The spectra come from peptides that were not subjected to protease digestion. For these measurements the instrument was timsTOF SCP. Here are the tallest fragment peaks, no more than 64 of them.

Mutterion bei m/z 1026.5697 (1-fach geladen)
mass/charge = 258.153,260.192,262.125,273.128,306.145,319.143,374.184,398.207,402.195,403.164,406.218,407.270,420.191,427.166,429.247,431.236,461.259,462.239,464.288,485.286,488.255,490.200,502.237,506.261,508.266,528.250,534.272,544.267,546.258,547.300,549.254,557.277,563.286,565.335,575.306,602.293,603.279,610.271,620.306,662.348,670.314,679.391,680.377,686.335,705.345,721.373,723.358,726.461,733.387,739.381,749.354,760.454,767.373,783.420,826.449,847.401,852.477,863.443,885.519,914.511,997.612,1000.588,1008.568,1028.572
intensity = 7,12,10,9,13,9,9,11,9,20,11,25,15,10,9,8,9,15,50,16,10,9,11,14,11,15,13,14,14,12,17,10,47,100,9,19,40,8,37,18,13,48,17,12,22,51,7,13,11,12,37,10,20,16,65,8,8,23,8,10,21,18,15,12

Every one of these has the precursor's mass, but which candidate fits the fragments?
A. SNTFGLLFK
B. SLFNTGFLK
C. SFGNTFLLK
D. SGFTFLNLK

It is B, SLFNTGFLK. Matched b and y ions: 3 for A, 9 for B, 2 for C and 2 for D.

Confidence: almost certain
Ion assignments: int. TGF = 306.145 | y3 = 407.270 | int. FNTG = 420.191 | b4 = 462.239 | y4 = 464.288 | b5-NH3 = 546.258 | b5 = 563.286 | y5 = 565.335 | b6-H2O = 602.293 | b6-NH3 = 603.279 | b6 = 620.306 | y6-NH3 = 662.348 | y6 = 679.391 | a7 = 739.381 | b7-H2O = 749.354 | b7 = 767.373 | y7 = 826.449 | b8-NH3 = 863.443 | precursor-H2O = 1008.568